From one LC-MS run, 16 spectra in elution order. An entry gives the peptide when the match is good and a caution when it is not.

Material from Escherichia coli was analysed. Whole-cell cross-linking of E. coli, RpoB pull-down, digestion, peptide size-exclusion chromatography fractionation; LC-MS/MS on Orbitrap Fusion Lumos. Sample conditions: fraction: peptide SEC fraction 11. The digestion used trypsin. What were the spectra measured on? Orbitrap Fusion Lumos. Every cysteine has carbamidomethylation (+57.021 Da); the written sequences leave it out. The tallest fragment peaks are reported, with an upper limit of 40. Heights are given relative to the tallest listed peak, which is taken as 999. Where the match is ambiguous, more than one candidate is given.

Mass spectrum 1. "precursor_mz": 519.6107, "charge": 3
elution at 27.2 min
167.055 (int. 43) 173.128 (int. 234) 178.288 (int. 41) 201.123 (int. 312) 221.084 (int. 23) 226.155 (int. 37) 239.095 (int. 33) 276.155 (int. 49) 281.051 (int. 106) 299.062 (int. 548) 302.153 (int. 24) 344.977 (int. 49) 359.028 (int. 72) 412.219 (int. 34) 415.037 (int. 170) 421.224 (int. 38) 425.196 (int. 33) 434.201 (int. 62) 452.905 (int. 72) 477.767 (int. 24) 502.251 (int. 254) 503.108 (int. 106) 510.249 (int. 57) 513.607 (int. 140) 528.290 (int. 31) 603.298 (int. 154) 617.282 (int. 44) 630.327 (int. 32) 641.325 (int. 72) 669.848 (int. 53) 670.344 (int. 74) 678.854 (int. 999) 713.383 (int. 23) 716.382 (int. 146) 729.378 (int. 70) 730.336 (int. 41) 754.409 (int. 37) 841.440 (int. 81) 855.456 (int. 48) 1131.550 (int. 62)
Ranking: {"VTPKGETQLTPEEK": 0.99}
Assignments:
a2: 173.13
b2: 201.12
int(PK): 226.16
y2: 276.16
y5++: 302.15
b8-H2O++: 412.22
b8++: 421.22
y12+++: 452.91
b9++: 477.77
y4: 502.25
parent-H2O+++: 513.61
b10++: 528.29
y5: 603.30
y11++: 630.33
int(PKGETQ): 641.33
y12-H2O++: 669.85
y12-NH3++: 670.34
y12++: 678.85
b7: 713.38
y6: 716.38
y13++: 729.38
b8: 841.44
y10: 1131.55

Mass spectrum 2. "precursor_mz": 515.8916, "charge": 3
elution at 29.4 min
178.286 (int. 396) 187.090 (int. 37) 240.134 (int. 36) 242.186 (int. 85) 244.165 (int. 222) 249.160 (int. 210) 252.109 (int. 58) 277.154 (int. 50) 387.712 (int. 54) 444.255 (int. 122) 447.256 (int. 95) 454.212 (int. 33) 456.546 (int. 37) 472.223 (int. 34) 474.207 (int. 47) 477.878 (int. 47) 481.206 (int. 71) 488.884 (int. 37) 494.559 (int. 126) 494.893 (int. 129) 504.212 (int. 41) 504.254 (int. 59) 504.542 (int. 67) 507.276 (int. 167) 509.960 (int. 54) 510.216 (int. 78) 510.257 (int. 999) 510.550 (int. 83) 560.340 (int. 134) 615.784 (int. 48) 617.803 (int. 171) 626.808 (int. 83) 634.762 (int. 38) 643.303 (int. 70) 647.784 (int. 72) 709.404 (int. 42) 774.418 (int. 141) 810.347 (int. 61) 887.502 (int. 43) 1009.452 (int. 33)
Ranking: {"NHM[Oxidation]SLHDLCSGMK": 0.90}
Assignments:
b2: 252.11
y8++: 474.21
y12+++: 477.88
parent-CH4SO+++: 494.56
parent-CH4SO+++ M+1: 494.89
parent-NH3+++: 510.22
parent-NH3+++ M+1: 510.55
y11-CH4SO++: 615.78
b11++: 634.76
y11++: 647.78
y7: 810.35

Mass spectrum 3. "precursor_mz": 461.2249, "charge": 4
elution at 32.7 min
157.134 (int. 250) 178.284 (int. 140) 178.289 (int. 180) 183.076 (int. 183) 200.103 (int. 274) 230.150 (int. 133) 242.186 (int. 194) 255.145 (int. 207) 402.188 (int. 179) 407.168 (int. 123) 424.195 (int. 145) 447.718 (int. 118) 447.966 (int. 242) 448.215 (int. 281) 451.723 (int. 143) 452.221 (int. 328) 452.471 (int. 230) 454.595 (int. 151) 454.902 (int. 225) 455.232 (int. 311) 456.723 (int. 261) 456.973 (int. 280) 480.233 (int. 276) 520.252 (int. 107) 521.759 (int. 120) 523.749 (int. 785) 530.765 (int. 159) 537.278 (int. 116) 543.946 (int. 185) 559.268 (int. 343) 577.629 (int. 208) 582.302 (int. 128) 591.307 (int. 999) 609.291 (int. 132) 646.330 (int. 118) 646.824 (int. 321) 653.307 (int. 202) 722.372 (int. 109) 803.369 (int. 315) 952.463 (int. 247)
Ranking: {"QSHAISTASGVGEHFADK": 0.90}
Assignments:
y7++: 402.19
b4-NH3: 407.17
b4: 424.20
y8++: 451.72
parent-H2O++++: 456.72
parent-NH3++++: 456.97
y9++: 480.23
y10++: 523.75
b5: 537.28
y11++: 559.27
y13++: 653.31
y7: 803.37

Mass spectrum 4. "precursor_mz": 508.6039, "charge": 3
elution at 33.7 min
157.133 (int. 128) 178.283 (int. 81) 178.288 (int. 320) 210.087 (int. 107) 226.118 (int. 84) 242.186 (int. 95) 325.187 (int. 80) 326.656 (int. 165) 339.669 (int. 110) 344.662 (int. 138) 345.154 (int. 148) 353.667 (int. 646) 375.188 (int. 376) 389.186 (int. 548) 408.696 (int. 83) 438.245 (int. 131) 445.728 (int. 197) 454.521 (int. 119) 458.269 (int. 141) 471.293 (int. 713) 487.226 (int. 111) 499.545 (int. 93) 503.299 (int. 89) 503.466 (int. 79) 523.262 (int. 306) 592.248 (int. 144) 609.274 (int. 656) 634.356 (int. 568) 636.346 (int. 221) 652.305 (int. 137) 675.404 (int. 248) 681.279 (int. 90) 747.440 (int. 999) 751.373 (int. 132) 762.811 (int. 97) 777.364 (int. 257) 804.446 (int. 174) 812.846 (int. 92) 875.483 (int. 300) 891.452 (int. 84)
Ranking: {"QTHAGNPALYPQVK": 0.90}
Assignments:
int(PQ): 226.12
int(PQV): 325.19
b7-H2O++: 344.66
b7-NH3++: 345.15
b7++: 353.67
b8++: 389.19
b9++: 445.73
y8++: 458.27
y4: 471.29
b6-NH3: 592.25
b6: 609.27
y5: 634.36
y6: 747.44
b8: 777.36

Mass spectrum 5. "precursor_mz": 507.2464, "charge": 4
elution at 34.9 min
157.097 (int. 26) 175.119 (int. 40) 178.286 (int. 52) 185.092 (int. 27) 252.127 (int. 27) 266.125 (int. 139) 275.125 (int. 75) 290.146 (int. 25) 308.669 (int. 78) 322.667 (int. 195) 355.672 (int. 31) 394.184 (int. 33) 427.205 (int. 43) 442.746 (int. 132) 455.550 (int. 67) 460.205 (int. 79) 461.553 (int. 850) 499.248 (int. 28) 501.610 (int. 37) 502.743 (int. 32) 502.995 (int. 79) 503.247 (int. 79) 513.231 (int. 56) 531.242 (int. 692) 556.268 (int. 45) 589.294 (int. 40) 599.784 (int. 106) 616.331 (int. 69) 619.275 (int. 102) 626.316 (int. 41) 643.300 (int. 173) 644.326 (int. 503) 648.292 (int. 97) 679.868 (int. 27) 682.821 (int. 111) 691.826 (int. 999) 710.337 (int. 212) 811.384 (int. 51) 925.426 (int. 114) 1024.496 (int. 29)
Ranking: {"HHGGAALPSSSVNTPWHDR": 0.99}
Assignments:
int(PS-CO): 157.10
y1: 175.12
int(PS): 185.09
b6++: 266.13
b2: 275.13
y2: 290.15
b7++: 322.67
y5++: 355.67
y3: 427.21
b5: 460.21
y12+++: 461.55
y13+++: 499.25
parent-H2O++++: 502.74
parent-NH3++++: 503.00
a6: 503.25
b6-H2O: 513.23
b6: 531.24
y9++: 556.27
y10++: 599.78
a7: 616.33
b7-H2O: 626.32
y11++: 643.30
b7: 644.33
y12-H2O++: 682.82
y12++: 691.83
y5: 710.34
y6: 811.38
y7: 925.43
y8: 1024.50

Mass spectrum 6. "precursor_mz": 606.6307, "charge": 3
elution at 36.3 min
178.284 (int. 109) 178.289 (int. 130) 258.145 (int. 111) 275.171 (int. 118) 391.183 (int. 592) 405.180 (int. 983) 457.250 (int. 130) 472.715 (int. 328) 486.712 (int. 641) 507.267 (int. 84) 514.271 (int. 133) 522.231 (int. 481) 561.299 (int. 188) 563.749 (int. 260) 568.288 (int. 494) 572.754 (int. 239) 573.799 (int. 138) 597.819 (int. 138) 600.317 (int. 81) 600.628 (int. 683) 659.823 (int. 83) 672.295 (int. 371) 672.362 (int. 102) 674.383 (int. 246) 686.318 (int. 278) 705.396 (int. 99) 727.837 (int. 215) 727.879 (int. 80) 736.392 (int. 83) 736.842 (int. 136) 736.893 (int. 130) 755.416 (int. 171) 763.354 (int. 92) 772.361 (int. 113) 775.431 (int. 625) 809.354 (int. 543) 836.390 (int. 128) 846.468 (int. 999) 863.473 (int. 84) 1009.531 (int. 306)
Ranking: {"DLRDGDHYATLNTAQK": 0.99}
Assignments:
y2-NH3: 258.15
y2: 275.17
b7++: 405.18
b8++: 486.71
b9++: 522.23
y5: 561.30
b10-H2O++: 563.75
y15+++: 568.29
b10++: 572.75
y10++: 573.80
parent-H2O+++: 600.63
y12++: 659.82
b6: 672.30
y6: 674.38
b12++: 686.32
b13-H2O++: 727.84
b13++: 736.84
b14-H2O++: 763.35
b14++: 772.36
y7: 775.43
b7: 809.35
b15++: 836.39
y8: 846.47
y9: 1009.53

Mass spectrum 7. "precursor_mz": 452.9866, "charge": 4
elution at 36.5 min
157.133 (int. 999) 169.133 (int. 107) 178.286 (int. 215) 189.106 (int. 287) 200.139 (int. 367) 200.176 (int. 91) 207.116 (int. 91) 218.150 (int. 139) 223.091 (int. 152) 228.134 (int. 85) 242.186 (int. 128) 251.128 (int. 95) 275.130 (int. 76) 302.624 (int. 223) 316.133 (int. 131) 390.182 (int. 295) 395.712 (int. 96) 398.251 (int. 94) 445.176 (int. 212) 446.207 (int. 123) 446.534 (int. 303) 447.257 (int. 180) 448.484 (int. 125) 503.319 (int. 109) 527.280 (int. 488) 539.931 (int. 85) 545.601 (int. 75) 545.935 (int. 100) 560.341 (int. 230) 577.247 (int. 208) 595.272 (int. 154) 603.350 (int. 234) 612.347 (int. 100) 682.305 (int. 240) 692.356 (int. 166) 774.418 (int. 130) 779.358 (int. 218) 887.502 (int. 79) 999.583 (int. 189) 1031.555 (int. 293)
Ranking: not identified

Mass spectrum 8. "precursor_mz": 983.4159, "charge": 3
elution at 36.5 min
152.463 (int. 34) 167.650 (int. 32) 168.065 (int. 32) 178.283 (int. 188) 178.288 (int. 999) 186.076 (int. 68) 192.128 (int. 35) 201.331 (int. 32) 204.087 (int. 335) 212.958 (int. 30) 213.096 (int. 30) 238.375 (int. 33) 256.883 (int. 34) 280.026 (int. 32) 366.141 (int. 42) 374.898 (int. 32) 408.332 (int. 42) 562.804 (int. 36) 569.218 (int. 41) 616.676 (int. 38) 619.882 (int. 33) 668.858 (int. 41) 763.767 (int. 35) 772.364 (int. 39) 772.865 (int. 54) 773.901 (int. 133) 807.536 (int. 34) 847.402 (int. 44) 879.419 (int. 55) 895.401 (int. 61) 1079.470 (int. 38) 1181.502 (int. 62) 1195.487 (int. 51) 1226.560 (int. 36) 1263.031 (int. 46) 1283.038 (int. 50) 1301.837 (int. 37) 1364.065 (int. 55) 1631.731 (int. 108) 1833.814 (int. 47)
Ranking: not identified

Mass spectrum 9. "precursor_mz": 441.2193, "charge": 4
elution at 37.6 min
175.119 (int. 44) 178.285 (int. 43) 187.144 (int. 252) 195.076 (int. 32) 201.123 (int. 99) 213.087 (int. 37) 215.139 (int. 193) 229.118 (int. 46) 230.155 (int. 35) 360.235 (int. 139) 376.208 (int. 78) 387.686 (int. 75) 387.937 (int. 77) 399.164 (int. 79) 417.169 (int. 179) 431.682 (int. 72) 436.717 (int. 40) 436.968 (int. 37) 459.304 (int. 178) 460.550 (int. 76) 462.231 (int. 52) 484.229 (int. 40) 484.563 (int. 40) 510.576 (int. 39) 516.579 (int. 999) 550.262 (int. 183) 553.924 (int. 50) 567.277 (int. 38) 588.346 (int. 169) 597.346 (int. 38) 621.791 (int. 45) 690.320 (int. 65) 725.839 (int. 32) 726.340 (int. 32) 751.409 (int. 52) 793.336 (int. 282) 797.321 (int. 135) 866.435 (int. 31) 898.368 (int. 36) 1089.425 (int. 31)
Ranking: {"ITPAHDFNDYEVGKR": 0.99}
Assignments:
y1: 175.12
a2: 187.14
int(EV-CO): 201.12
b2: 215.14
int(EV): 229.12
y4++: 230.16
y3: 360.24
y6++: 376.21
y13++++: 387.69
y13++++ M+1: 387.94
parent-H2O++++: 436.72
parent-H2O++++ M+1: 436.97
y4: 459.30
y11+++: 460.55
y12+++: 484.23
y12+++ M+1: 484.56
y13+++: 516.58
y14+++: 550.26
y5: 588.35
y10++: 621.79
y11++: 690.32
y12++: 725.84
y12++ M+1: 726.34
y6: 751.41
y7: 866.44

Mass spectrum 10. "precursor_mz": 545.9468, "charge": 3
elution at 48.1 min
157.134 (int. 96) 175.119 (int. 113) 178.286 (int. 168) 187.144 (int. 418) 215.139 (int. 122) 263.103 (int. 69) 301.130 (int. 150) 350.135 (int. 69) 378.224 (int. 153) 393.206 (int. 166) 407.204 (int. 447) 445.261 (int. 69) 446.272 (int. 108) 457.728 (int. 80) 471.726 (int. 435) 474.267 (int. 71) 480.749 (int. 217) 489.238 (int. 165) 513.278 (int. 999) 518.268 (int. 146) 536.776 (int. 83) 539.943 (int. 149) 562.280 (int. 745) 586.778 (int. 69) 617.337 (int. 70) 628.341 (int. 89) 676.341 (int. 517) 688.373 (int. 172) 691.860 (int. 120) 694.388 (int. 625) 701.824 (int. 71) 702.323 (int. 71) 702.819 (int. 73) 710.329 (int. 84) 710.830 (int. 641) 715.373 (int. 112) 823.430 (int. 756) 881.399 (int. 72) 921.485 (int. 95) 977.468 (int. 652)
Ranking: {"RAGLDYHEFTAVTR": 0.90}
Assignments:
y1: 175.12
int(YH): 301.13
b7++: 407.20
y4: 446.27
b8++: 471.73
y8++: 480.75
b5: 513.28
parent-H2O+++: 539.94
y9++: 562.28
b10-H2O++: 586.78
b6: 676.34
y6: 694.39
y7: 823.43

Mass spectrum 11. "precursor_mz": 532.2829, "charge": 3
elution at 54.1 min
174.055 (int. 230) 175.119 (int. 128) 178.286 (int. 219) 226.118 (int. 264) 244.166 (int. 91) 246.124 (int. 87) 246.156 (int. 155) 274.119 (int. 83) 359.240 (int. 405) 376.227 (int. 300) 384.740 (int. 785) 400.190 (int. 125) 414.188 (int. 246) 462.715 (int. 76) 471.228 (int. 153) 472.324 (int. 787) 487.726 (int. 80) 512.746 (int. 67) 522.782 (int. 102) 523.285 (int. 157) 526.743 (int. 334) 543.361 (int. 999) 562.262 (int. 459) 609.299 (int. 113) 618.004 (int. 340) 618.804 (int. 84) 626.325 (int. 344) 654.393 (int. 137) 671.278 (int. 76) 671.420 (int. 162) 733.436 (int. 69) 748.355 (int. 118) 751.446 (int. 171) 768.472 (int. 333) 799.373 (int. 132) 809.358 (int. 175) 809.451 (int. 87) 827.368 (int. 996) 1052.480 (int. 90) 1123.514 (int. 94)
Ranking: unidentified

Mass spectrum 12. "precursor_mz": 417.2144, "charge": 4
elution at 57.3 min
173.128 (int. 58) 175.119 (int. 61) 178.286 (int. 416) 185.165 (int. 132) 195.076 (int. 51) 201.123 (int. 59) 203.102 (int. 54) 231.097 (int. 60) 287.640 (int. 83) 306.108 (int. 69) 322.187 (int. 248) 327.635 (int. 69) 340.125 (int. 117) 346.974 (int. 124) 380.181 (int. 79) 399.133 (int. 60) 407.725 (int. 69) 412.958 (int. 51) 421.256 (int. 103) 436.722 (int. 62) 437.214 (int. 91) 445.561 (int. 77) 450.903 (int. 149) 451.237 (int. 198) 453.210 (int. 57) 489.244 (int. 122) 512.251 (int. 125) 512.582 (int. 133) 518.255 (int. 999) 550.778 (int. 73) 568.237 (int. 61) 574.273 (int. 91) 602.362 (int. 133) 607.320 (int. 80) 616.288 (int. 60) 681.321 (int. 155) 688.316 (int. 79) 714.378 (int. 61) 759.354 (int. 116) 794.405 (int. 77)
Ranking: unassigned

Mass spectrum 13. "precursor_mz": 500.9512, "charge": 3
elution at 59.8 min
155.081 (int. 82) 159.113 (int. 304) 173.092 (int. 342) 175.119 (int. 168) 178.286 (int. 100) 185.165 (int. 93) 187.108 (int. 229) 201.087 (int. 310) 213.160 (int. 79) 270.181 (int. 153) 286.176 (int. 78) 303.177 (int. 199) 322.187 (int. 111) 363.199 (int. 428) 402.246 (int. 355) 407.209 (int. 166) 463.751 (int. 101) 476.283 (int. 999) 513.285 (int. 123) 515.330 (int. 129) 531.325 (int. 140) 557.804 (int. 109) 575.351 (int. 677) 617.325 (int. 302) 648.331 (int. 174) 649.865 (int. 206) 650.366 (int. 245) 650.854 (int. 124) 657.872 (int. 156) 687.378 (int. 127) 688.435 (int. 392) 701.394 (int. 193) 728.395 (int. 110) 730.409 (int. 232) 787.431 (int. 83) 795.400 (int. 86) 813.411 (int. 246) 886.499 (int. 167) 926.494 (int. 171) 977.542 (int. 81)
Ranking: {"KTVNVADIESVVAR": 0.50}
Assignments:
y1: 175.12
y5: 531.33
b7: 728.40

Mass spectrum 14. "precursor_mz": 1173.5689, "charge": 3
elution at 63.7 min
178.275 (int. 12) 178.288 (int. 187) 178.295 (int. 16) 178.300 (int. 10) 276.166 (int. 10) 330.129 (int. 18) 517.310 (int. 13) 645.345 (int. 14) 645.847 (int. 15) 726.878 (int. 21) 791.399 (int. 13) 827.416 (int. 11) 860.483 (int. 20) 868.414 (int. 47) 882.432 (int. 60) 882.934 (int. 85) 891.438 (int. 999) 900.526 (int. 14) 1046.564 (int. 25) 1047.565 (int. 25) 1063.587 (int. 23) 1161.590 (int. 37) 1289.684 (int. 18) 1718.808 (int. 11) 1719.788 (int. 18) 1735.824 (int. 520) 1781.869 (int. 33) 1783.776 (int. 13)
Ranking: no confident match

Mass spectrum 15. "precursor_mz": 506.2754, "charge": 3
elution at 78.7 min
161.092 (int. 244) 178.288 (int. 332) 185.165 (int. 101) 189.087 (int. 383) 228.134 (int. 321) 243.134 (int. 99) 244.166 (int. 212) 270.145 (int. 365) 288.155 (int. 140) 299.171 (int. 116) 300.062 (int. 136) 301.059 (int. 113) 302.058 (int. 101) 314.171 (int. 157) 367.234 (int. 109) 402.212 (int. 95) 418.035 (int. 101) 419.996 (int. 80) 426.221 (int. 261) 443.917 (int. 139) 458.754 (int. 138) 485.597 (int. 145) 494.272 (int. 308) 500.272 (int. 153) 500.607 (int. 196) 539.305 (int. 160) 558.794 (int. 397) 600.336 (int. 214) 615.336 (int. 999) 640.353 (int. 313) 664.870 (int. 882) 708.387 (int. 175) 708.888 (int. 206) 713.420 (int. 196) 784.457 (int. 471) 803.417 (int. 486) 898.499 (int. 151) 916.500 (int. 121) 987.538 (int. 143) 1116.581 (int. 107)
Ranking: {"TSVLEAIYTLGHGR": 0.99}
Assignments:
a2: 161.09
b2: 189.09
int(LE): 243.13
b3-H2O: 270.15
b3: 288.16
int(LEA): 314.17
y7++: 402.21
y4: 426.22
y8++: 458.75
y9++: 494.27
parent-H2O+++: 500.27
parent-H2O+++ M+1: 500.61
y5: 539.31
y10++: 558.79
y11++: 615.34
y6: 640.35
y12++: 664.87
y13++: 708.39
y13++ M+1: 708.89
y7: 803.42
y8: 916.50
y9: 987.54
y10: 1116.58

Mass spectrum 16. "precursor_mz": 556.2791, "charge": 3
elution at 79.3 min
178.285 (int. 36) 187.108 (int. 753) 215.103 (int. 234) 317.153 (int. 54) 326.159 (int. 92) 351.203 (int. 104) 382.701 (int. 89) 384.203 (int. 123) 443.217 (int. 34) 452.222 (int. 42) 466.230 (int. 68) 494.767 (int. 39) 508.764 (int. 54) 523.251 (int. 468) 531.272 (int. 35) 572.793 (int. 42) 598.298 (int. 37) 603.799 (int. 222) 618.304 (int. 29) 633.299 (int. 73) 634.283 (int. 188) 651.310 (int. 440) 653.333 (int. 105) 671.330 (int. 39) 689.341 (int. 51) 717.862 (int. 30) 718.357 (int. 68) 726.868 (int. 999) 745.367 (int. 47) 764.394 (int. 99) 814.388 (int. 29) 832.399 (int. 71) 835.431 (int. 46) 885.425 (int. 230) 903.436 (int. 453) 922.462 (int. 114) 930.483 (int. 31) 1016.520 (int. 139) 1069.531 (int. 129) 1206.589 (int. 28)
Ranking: not identified